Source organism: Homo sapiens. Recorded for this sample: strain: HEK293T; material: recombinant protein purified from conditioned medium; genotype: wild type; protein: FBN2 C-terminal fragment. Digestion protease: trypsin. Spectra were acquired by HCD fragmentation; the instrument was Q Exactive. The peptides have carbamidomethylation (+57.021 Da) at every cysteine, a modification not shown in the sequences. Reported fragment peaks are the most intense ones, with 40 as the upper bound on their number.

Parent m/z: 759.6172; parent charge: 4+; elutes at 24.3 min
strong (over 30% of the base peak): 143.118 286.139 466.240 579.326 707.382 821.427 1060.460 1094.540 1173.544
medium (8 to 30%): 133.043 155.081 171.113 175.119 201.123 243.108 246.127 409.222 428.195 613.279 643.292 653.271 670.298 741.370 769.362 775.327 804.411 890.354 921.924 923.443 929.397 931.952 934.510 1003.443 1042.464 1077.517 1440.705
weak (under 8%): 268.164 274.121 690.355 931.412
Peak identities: C(cam) immonium = 133.04, a2 = 143.12, internal PG = 155.08, b2 = 171.11, y1 = 175.12, internal NQ = 243.11, internal IC-28 = 246.13, internal IPG = 268.16, internal IC = 274.12, b3 = 286.14, y3 = 409.22, internal PGIC = 428.20, y4 = 466.24, y5 = 579.33, internal PGICAN = 613.28, b6 = 643.29, y6-17 = 690.36, y6 = 707.38, y7 = 821.43, b17(2+) = 921.92, y17-17(2+) = 923.44, b8 = 931.41, y17(2+) = 931.95, y8 = 934.51, b9 = 1060.46, y9-17 = 1077.52, y9 = 1094.54, b10 = 1173.54, b13 = 1440.71
Shortlist:
1. AVDIDECKEIPGICANGVCINQIGSFR (prob. 0.99)
Error: +2.8 ppm; Matched intensity: 84%; Backbone bonds with an ion: 16 of 26; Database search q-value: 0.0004; From protein: Fibrillin-2 (FBN2, P35556); Position in protein: 1806-1832; Organism: Homo sapiens; Measured neutral mass: 3034.440 Da